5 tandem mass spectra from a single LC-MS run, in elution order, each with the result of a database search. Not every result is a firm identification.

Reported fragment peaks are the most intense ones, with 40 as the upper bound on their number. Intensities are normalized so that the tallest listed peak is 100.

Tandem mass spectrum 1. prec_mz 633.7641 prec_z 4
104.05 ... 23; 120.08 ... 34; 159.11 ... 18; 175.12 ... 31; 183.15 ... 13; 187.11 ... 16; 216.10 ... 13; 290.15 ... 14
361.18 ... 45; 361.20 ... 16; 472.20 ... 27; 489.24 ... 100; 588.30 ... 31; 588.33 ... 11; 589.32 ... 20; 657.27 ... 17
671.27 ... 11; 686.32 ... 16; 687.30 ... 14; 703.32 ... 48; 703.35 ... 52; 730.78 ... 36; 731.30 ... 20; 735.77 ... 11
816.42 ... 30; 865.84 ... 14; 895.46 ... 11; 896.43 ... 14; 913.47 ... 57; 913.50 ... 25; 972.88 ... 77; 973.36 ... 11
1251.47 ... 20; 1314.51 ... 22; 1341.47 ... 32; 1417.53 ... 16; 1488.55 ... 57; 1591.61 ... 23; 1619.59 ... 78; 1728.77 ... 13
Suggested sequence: TNTNVNC[Carbamidomethyl]PIEC[Carbamidomethyl]FMPLDVQADR and a calcium ion in place of two protons (+37.947 Da), position not fixed by the fragments [0.90]
Identified fragments:
immonium M: 104.05
immonium F: 120.08
y1: 175.12
b2: 216.10
y2: 290.15
y3: 361.18
y4: 489.24
y5: 588.30
y6: 703.35
y7: 816.42
y8-H2O: 895.46
y8-NH3: 896.43
y8: 913.47
b11: 1341.47
b12: 1488.55
b13: 1619.59
y14: 1728.77

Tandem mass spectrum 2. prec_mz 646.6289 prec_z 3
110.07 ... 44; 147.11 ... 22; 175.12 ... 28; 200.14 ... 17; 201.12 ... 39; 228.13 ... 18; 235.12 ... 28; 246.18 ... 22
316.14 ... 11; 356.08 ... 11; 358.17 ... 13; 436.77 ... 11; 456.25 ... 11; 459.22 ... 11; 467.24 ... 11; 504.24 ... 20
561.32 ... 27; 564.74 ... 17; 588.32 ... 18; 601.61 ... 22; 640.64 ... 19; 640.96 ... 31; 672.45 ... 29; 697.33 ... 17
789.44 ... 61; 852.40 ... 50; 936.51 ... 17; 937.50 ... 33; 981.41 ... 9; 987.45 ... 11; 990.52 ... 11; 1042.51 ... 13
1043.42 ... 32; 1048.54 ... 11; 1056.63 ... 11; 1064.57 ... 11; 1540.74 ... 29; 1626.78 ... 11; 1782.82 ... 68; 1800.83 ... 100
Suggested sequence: no confident match

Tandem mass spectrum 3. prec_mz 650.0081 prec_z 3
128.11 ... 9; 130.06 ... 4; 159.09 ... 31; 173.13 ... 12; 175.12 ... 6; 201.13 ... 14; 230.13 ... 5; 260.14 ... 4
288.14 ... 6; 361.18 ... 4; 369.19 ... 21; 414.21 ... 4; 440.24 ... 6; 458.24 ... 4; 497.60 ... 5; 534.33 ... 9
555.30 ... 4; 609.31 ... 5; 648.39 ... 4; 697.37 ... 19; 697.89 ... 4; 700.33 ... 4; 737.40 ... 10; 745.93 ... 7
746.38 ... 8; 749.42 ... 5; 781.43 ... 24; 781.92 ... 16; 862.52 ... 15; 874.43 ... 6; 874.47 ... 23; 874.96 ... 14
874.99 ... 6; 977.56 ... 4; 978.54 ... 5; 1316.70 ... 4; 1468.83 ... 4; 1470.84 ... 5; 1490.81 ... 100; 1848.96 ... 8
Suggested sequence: VTWAPPPSIDLTNFLVR with a sodium ion in place of a proton (+21.982 Da); the site is not settled [0.90]
Identified fragments:
immonium W: 159.09
a2: 173.13
y1: 175.12
b2: 201.13
b3-H2O: 369.19
b4-H2O: 440.24
b4: 458.24
y4: 534.33
b5: 555.30
y5: 648.39
y12++: 697.37
y13-NH3++: 737.40
y6: 749.42
y14++: 781.43
y7: 862.52
y15++: 874.47
y13: 1490.81
y16: 1848.96

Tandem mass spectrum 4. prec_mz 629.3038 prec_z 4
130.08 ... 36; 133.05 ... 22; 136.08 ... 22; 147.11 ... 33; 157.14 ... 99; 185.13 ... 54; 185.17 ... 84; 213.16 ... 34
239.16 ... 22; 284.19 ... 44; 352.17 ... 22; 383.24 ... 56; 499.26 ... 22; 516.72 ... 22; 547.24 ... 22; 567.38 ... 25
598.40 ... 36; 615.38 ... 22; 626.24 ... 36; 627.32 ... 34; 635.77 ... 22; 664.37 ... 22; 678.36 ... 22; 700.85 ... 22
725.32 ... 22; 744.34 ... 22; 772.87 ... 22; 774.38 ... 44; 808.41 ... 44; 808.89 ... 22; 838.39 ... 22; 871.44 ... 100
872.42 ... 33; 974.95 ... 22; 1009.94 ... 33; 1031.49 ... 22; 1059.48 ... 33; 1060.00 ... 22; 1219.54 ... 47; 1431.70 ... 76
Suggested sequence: no reliable match

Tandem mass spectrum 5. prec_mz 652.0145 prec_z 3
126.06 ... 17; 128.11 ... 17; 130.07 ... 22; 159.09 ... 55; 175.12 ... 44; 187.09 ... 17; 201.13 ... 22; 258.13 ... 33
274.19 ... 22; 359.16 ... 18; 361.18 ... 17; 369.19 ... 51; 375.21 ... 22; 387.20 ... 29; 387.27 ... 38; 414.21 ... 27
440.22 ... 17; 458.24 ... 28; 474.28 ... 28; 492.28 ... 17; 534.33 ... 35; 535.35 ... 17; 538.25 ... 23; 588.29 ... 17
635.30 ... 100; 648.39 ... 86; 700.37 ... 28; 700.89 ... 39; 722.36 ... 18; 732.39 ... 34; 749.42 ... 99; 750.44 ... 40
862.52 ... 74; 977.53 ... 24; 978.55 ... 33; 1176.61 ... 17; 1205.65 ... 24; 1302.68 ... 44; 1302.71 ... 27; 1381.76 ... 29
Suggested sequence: VTWAPPPS[Formyl]IDLTNFLVR [0.85]
Mods: formylation on S8
Formula: C92H140N22O25
Identified fragments:
y1: 175.12
y2: 274.19
b3-H2O: 369.19
b3: 387.20
y3: 387.27
b4-H2O: 440.22
b4: 458.24
int. PPS[Formyl]ID: 538.25
int. PPPS[Formyl]ID: 635.30
y5: 648.39
y12++: 700.37
y6-NH3: 732.39
y6: 749.42
y7: 862.52
b9: 977.53
y10: 1205.65
y11: 1302.71
y12-H2O: 1381.76

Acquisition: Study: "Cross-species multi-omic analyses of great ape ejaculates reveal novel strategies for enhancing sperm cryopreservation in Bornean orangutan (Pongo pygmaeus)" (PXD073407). Species listed for the study: Pan troglodytes and Pongo pygmaeus. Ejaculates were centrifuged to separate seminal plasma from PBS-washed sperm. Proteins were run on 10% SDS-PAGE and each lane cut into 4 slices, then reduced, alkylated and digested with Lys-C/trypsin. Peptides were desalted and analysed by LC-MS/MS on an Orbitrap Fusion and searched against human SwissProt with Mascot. Sample details: material: seminal plasma. The protease here was trypsin. Instrument used: Orbitrap Fusion.